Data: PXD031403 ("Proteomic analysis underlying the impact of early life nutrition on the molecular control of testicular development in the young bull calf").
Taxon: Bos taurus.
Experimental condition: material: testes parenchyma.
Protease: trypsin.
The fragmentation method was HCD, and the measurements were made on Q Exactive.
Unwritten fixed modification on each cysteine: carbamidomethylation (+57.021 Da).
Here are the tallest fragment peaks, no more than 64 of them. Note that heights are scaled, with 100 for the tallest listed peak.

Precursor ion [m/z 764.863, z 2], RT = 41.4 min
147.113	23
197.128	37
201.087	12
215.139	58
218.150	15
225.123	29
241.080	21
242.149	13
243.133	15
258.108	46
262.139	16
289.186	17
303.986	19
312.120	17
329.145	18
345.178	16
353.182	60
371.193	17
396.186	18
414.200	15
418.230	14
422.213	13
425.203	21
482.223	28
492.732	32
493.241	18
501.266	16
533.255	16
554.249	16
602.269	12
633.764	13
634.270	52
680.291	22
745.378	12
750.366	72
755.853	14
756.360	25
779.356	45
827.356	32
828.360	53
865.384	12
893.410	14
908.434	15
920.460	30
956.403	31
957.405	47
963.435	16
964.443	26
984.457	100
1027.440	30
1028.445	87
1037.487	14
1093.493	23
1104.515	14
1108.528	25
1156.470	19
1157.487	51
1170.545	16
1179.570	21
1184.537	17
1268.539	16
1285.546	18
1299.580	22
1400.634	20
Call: KTDGVYDPVEYDK
How sure: almost certain, 99%
Also possible: none in contention
Modified residues: none
Elemental formula: C68H101N15O25
Calculated monoisotopic mass: 1527.7093 Da
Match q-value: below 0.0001
From protein: Alpha-aminoadipic semialdehyde synthase, mitochondrial (AASS, A8E657)
Location: 274-286
Organism: Bos taurus
Neutral mass: 1527.711 Da
Order not shown by the fragments: G4-V5, P8-V9
Peak annotations:
- y1, 147.113
- y2, 262.139
- b3, 345.178
- y3, 425.203
- b5, 501.266
- y4, 554.249
- y6, 750.366
- p-H2O 2+, 755.853
- p-NH3 2+, 756.360
- b7, 779.356
- y7, 865.384
- y8, 1028.445
- b10, 1104.515
- y10, 1184.537
- y11, 1299.580
- y12, 1400.634
Probably co-isolated: EIQEAEFM(ox)DEAAK, 2+, precursor 763.84. Ions: y2 218.150, b2 243.133, y3 289.186, b3 371.193, y4 418.230, y5 533.255, y6 680.291, y7 827.356, y8 956.403, y9 1027.440